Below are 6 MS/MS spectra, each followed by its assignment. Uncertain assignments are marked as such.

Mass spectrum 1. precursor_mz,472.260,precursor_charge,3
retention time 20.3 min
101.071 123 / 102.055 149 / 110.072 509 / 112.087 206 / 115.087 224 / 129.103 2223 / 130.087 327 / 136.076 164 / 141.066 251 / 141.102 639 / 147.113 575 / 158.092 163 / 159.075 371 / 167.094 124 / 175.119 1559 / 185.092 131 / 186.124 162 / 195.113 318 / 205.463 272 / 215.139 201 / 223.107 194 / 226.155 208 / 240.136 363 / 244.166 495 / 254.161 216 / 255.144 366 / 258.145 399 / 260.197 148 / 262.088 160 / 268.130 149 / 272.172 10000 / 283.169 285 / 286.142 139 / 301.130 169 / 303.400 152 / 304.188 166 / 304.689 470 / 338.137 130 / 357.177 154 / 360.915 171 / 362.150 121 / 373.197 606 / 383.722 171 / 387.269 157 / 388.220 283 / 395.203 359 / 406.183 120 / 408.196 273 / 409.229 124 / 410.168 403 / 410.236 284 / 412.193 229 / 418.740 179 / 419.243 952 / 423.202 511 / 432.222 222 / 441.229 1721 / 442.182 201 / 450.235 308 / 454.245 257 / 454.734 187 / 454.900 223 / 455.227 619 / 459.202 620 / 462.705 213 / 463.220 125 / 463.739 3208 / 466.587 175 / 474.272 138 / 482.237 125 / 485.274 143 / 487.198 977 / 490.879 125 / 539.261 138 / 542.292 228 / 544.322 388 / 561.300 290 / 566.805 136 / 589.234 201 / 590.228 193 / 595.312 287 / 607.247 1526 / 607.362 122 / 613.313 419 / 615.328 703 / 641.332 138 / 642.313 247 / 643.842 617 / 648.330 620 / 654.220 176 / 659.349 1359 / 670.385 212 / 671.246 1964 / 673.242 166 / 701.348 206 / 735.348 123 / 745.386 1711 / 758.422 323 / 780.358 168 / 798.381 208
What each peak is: none
Interpretation: not identified

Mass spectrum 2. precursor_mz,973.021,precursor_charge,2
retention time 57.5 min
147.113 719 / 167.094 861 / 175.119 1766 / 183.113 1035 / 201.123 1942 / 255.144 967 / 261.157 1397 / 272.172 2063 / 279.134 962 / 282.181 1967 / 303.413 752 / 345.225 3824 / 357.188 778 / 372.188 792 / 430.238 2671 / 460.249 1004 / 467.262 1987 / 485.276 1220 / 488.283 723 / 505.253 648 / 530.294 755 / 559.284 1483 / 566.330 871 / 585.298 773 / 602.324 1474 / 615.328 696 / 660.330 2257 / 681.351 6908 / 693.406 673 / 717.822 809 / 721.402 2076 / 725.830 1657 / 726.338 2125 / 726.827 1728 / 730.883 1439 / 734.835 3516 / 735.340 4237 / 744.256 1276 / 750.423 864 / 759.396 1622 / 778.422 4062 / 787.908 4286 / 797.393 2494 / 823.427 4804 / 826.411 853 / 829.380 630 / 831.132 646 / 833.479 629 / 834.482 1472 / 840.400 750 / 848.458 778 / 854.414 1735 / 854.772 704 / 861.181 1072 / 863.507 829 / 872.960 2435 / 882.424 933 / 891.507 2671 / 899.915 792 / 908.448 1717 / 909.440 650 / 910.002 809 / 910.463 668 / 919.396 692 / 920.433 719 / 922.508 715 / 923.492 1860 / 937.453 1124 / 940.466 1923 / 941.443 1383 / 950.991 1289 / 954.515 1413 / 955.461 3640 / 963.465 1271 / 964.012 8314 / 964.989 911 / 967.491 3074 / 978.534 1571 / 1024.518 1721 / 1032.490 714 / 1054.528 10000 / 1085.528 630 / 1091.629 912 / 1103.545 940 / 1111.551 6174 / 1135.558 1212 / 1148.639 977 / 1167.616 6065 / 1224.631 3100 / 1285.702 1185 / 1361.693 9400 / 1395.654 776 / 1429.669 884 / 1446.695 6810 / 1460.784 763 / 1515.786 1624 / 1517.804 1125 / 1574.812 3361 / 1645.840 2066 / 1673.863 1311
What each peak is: none
Interpretation: no reliable match

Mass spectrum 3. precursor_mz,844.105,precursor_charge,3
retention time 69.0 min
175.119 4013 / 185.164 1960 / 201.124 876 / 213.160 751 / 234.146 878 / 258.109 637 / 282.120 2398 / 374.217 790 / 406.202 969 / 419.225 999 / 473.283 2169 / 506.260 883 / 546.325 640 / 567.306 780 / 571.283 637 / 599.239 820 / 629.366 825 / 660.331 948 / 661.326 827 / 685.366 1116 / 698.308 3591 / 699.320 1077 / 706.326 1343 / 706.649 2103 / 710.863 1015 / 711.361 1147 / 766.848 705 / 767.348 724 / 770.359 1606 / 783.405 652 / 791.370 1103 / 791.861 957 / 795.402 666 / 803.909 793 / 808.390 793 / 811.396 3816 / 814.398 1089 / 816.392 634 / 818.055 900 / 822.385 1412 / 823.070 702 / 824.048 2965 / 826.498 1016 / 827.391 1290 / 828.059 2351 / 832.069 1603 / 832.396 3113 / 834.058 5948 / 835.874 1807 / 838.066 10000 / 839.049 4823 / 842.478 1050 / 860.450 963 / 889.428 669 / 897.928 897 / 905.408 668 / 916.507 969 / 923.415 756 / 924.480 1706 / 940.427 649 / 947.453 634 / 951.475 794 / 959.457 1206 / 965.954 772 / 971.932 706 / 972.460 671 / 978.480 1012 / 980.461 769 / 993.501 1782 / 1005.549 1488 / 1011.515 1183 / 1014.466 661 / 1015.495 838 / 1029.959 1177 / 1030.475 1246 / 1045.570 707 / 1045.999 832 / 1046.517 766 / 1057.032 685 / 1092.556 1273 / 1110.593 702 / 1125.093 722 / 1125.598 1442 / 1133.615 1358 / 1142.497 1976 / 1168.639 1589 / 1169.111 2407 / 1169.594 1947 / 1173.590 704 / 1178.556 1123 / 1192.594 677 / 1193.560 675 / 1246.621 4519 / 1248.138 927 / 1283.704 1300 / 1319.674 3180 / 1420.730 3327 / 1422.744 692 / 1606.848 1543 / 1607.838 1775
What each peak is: none
Interpretation: not identified

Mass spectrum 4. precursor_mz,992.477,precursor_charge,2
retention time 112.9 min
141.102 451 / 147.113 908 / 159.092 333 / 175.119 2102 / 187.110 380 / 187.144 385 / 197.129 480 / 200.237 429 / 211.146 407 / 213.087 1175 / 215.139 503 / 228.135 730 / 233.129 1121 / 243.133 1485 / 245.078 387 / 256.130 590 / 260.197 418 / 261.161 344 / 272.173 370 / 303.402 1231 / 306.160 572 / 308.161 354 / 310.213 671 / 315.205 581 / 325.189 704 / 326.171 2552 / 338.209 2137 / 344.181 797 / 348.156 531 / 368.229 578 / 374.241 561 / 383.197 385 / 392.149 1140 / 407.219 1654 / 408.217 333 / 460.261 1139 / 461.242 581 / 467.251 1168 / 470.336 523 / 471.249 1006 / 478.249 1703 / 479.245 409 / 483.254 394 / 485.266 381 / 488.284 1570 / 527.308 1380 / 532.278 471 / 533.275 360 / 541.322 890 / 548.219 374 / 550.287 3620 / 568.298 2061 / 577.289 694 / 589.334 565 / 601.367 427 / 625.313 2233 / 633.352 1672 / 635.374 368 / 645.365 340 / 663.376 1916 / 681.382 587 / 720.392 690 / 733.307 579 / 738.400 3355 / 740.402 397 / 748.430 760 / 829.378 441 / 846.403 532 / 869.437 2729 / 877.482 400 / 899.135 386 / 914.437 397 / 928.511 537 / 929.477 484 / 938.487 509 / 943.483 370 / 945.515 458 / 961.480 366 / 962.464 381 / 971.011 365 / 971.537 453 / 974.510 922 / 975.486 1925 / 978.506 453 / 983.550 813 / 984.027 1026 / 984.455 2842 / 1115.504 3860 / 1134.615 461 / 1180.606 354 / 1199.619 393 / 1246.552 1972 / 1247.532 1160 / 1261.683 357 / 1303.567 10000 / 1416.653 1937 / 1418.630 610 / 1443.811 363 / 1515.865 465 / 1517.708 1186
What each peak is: 175.119 [y1 +R]; 306.160 [y2 +M]; 478.249 [y4 +AT]; 625.313 [y5 +F]; 984.455 [y8 +DML]; 1303.567 [y11 +GMM]; 1416.653 [y12 +L]; 1517.708 [y13 +T]; 338.209 [b3 +[Glu->pyro-Glu]-ELL]; 467.251 [b4 +E]; 568.298 [b5 +T]; 681.382 [b6 +L]; 738.400 [b7 +G]; 869.437 [b8 +M]; 1115.504 [b10 +MD]; 1246.552 [b11 +M]; 550.287 [b5-H2O]; 663.376 [b6-H2O]; 720.392 [b7-H2O]; 197.129 [a2]; 310.213 [a3]; 187.144 [TL-CO internal]; 215.139 [TL internal]; 243.133 [LE internal]; 261.161 [LF internal]; 326.171 [LET-H2O internal]; 344.181 [LET internal]
Interpretation: [Glu->pyro-Glu]-ELLETLGMMDMLFATMR (confidence 65%)

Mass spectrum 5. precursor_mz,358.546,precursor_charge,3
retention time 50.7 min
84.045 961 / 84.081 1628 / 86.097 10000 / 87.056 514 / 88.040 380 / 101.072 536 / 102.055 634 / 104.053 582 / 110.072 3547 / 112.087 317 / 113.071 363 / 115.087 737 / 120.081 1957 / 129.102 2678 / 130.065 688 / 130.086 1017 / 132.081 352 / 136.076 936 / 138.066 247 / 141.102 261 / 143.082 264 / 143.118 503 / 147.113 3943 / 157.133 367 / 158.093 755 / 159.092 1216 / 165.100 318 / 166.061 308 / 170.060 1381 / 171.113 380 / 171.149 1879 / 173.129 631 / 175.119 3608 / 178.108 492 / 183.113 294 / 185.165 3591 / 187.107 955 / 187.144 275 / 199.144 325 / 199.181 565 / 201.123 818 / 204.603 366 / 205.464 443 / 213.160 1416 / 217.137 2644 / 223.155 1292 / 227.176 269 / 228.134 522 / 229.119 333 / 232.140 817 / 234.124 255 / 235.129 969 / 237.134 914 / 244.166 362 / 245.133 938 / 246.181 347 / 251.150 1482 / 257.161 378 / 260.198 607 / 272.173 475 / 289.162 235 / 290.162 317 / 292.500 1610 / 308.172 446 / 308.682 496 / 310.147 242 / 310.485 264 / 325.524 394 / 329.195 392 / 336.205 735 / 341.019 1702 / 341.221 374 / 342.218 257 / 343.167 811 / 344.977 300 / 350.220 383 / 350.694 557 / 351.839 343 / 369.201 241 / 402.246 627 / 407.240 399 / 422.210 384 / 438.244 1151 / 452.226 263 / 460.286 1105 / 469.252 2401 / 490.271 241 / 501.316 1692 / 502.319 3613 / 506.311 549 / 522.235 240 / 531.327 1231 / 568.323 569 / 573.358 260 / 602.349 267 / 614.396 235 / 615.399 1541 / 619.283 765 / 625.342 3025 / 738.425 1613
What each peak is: 175.119 [y1 +R]; 232.140 [y2 +G]; 329.195 [y3 +P]; 165.100 [y3²⁺]; 469.252 [y5 +GT[Dehydrated]]; 235.129 [y5²⁺]; 568.323 [y6 +V]; 625.342 [y7 +G]; 738.425 [y8 +L]; 438.244 [y9²⁺ +H]; 292.500 [y9³⁺]; 325.524 [y10³⁺ +V]; 199.144 [b2 +VV]; 336.205 [b3 +H]; 506.311 [b5 +LG]; 158.093 [y1-NH3]; 452.226 [y5-NH3]; 171.149 [a2]; 308.172 [HLG internal]; 350.220 [VHL internal]; 407.240 [VHLG internal]; 86.097 [imm L/I]; 110.072 [imm H]; 112.087 [imm R-NH3]
Interpretation: VVHLGVGT[Dehydrated]PGR (confidence 90%)
Share of listed intensity explained: 37%

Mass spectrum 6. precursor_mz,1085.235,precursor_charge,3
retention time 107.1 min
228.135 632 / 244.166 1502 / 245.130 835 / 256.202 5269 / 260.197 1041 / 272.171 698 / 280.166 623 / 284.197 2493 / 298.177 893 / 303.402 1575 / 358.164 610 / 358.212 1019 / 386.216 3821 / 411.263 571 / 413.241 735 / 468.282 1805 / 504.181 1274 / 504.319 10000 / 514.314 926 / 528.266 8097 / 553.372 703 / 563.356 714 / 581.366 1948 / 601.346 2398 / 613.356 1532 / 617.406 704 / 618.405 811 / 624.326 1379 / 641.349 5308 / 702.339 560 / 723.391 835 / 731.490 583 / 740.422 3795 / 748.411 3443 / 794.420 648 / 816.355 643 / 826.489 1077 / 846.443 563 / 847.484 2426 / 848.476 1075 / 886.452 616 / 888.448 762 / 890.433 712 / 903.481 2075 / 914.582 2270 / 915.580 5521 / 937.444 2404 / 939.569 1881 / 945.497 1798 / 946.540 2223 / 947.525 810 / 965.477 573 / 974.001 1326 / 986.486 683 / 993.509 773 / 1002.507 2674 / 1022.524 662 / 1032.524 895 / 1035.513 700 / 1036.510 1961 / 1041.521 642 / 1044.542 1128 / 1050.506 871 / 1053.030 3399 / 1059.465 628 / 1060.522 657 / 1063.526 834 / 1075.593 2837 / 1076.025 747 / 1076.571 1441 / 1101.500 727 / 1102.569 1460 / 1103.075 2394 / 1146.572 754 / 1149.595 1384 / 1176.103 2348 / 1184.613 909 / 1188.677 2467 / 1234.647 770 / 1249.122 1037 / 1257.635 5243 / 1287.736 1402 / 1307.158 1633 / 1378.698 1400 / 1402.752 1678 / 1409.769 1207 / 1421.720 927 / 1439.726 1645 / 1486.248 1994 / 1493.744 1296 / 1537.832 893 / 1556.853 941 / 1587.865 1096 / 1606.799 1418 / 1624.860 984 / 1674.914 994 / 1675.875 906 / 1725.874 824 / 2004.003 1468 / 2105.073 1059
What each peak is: 386.216 [y3 +PNR]; 514.314 [y4 +K]; 601.346 [y5 +S]; 748.411 [y6 +F]; 847.484 [y7 +V]; 946.540 [y8 +V]; 1075.593 [y9 +E]; 1188.677 [y10 +L]; 1287.736 [y11 +V]; 1402.752 [y12 +D]; 1587.865 [y14 +GQ]; 794.420 [y14²⁺]; 1674.914 [y15 +S]; 945.497 [y17²⁺ +TN]; 974.001 [y18²⁺ +G]; 2004.003 [y19 +G]; 1002.507 [y19²⁺]; 2105.073 [y20 +T]; 1053.030 [y20²⁺]; 1102.569 [y21²⁺ +V]; 1176.103 [y22²⁺ +F]; 1257.635 [y23²⁺ +Y]; 1307.158 [y24²⁺ +V]; 284.197 [b2 +[Carbamidomethyl]-LL]; 413.241 [b3 +E]; 528.266 [b4 +D]; 641.349 [b5 +L]; 740.422 [b6 +V]; 903.481 [b7 +Y]; 886.452 [y16-NH3²⁺]; 965.477 [y18-NH3²⁺]; 993.509 [y19-H2O²⁺]; 1044.542 [y20-NH3²⁺]; 1249.122 [y23-NH3²⁺]; 1032.524 [b8-H2O]; 256.202 [a2]; 613.356 [a5]; 1103.075 [y21²⁺ isotope]
Interpretation: [Carbamidomethyl]-LLEDLVYFVTGGTNSGQDVLEVVFSKPNR (confidence 60%)

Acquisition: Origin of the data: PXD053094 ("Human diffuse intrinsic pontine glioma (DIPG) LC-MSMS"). The sample was obtained from Homo sapiens. The study examines how H3.3K27M oncohistones drive CREB5/ID1 expression to sustain stem-like states in diffuse intrinsic pontine glioma cells, and how CREB5 cooperates with BRG1. Flag-tag immunoprecipitation coupled with mass spectrometry was used to identify interaction partners of a Flag-tagged bait, compared with an empty-vector control. The sample: material: anti-Flag immunoprecipitate from whole-cell lysate; extract: Flag affinity pull-down, SDS-PAGE gel bands. For digestion, trypsin was used. Note that the data were acquired on Q Exactive HF with HCD fragmentation.